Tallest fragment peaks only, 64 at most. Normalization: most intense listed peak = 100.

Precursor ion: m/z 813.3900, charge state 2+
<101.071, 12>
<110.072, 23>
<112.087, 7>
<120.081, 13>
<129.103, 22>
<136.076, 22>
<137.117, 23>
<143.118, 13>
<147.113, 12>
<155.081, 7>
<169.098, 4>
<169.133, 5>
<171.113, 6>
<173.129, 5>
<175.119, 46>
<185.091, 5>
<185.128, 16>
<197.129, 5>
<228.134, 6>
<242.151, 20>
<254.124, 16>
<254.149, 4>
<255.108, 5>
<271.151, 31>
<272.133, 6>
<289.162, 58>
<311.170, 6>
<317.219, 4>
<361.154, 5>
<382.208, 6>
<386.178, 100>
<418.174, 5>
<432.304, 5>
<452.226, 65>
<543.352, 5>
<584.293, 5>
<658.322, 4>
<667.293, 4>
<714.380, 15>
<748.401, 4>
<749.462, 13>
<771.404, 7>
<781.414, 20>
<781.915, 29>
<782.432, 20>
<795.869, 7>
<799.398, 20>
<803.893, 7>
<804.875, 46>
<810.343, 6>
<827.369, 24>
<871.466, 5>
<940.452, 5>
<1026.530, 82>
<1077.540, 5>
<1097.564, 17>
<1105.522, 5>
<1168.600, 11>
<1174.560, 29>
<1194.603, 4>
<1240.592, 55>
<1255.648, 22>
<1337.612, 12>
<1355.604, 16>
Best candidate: NRN[+0.9840]SNVIPYDYNR
Assignment confidence: 99%
Molecular formula: C69H104N22O24
Matched intensity: 47%
Neutral mass: 1624.765 Da
Order taken from the database: N1-R2, S4-V6, P8-D10
Explained peaks:
175.119,y1
289.162,y2
452.226,y3
827.369,y6
940.452,y7
1240.592,y10
271.151,b2
386.178,b3
799.398,b7
1337.612,b11
272.133,y2-NH3
810.343,y6-NH3
254.124,b2-NH3
804.875,prec-NH3++
112.087,R-NH3 immonium
136.076,Y immonium

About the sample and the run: Sample source (organism): Homo sapiens. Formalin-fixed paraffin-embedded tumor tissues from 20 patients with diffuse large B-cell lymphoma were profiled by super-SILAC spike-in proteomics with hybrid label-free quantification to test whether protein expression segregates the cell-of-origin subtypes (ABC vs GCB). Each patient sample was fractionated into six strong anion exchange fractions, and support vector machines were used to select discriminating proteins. The sample: material: formalin-fixed paraffin-embedded tumor tissue; clinical group: diffuse large B-cell lymphoma; mixed: patient tumor and super-SILAC cell line standard; extract: tryptic peptides, strong anion exchange fractionation. Digested with trypsin. Peptide fragmentation: HCD.